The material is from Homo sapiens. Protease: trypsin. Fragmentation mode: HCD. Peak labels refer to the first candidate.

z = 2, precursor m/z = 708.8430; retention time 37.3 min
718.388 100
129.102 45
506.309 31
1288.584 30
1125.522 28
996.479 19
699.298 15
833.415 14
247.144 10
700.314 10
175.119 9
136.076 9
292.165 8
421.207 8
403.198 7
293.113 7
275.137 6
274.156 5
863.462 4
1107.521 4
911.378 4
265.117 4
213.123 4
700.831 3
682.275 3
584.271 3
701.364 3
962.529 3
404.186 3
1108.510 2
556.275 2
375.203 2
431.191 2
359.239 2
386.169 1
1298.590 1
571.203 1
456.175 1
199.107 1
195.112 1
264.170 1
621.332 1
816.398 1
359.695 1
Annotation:
ion	m/z
y(1)	175.119
y(3)	359.239
y(4)	506.309
y(5)	621.332
y(6)	718.388
y(6)++	359.695
y(7)	833.415
y(8)	996.479
y(9)	1125.522
y(10)	1288.584
b(2)	292.165
b(3)	421.207
b(4)	584.271
b(5)	699.298
b(7)	911.378
y(6)-NH3	701.364
b(2)-H2O	274.156
b(2)-NH3	275.137
b(3)-H2O	403.198
b(3)-NH3	404.186
b(5)-NH3	682.275
a(2)	264.170
a(4)	556.275
YE-CO internal	265.117
YE internal	293.113
PN(+0.98)FA internal	431.191
YEY internal	456.175
YEYD internal	571.203
imm Y	136.076
Best match: KYEYDPN(+0.98)FAIR [99%]
Modifications: deamidation on N7
Elemental formula: C66H93N15O20
Theoretical neutral mass: 1415.6721 Da
Error: -0.5 ppm
Cleavages seen: 9 of 10
Protein match: 5'-nucleotidase domain-containing protein 3 (NT5DC3, Q86UY8)
Protein positions: 138-148
Species: Homo sapiens
Measured neutral mass: 1415.671 Da